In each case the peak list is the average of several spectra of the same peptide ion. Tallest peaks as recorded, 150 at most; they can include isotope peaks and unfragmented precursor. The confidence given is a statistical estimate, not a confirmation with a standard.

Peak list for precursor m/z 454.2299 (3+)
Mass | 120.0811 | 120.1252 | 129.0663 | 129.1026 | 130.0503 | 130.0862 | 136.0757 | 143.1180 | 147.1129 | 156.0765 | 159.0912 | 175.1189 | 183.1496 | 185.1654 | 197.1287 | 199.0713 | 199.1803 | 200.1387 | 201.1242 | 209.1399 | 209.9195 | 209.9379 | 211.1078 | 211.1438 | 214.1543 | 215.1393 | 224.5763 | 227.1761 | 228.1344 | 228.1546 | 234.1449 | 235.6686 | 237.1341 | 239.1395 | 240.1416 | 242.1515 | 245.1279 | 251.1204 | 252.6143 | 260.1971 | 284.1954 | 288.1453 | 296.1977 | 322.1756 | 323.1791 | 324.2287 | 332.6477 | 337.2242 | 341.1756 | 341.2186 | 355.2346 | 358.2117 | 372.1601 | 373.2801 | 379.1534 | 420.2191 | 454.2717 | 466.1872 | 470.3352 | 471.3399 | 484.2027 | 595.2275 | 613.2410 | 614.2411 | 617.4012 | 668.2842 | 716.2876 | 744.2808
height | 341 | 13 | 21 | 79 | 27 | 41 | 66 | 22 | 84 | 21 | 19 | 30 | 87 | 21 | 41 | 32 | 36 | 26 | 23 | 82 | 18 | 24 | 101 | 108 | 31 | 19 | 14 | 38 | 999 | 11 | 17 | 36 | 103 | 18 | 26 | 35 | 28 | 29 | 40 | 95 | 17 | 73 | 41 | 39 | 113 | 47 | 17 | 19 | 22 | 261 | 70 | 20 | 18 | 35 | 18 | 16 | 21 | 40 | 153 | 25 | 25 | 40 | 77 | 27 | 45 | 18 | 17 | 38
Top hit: HVC[+57.0215]SEMFPLLK
How sure: 99%
Calculated monoisotopic mass: 1359.6679 Da | Bonds covered: 9 of 10 | Source protein: Glycogen synthase (glgA, P0A6U8) | Order taken from the database: H1-V2
Peak assignments:
120.08	imm(F)
129.10	y1-H2O
130.09	y1-NH3
147.11	y1
209.14	a2
235.67	y4++
237.13	b2
260.20	y2
322.18	y8+++
324.23	int. PLL
358.21	int. FPL
373.28	y3
379.15	b3-H2O
466.19	b4-H2O
470.34	y4
471.34	y4 13C
484.20	b4
595.23	b5-H2O
613.24	b5
614.24	b5 13C
617.40	y5
716.29	a6
744.28	b6

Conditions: Sample source (organism): Escherichia coli. How were the ions fragmented? By HCD.